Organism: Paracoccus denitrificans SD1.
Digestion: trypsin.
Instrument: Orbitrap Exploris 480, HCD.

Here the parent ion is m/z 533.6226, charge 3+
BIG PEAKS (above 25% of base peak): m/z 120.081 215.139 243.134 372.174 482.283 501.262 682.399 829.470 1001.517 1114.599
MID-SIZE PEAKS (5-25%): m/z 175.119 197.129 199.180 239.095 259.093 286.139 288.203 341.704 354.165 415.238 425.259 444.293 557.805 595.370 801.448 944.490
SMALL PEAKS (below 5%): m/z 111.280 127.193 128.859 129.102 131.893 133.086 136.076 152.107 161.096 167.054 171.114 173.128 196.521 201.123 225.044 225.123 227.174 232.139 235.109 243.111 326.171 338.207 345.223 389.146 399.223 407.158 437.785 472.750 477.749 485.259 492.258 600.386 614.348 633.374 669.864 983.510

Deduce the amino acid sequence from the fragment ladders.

The precursor at m/z 533.6226 with charge 3+ has a neutral mass of 1597.846 Da.

y ladder from the C-terminus, baseline water + proton = 19.018:
y1 175.119: +156.101 = R
y2 288.203: +113.084 = L/I
y3 425.259: +137.056 = H
y4 482.283: +57.024 = G
y5 595.370: +113.087 = L/I
y6 682.399: +87.029 = S
y7 829.470: +147.071 = F
y8 944.490: +115.020 = D
y9 1001.517: +57.027 = G
y10 1114.599: +113.082 = L/I
Intact peptide (MH+) less the final y ion: 484.25 = residues left unassigned

b series, read from the N-terminus, beginning at a proton (1.007):
b2 243.134: +242.127 = maybe E + L/I, or K + N; order not shown
b3 372.174: +129.040 = E
b4 485.259: +113.085 = L/I

Partial sequence: (242.127 Da)ELLGDFSLGHLR. Any L could be I.

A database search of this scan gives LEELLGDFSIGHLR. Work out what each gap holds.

242.127 Da is LE, whose residues add up to 242.127.
Peptide mass: 1597.846 Da (calculated).

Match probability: 99%
Fragment ions: imm. F (120.081) | int(LG) (171.114) | int(SI-CO) (173.128) | y1 (175.119) | int(LL-CO) (199.180) | int(SI) (201.123) | a2 (215.139) | b2-H2O (225.123) | int(LL) (227.174) | int(FS) (235.109) | b2 (243.134) | int(EE) (259.093) | int(LGD) (286.139) | y2 (288.203) | y6²⁺ (341.704) | b3-H2O (354.165) | b3 (372.174) | int(LLGD) (399.223) | int(GDFS) (407.158) | y7²⁺ (415.238) | y3 (425.259) | y8²⁺ (472.750) | y4 (482.283) | b4 (485.259) | y9-H2O²⁺ (492.258) | y9²⁺ (501.262) | y10²⁺ (557.805) | y5 (595.370) | y11²⁺ (614.348) | y12-H2O²⁺ (669.864) | y6 (682.399) | y7 (829.470) | y8 (944.490) | y9-H2O (983.510) | y9 (1001.517) | y10 (1114.599)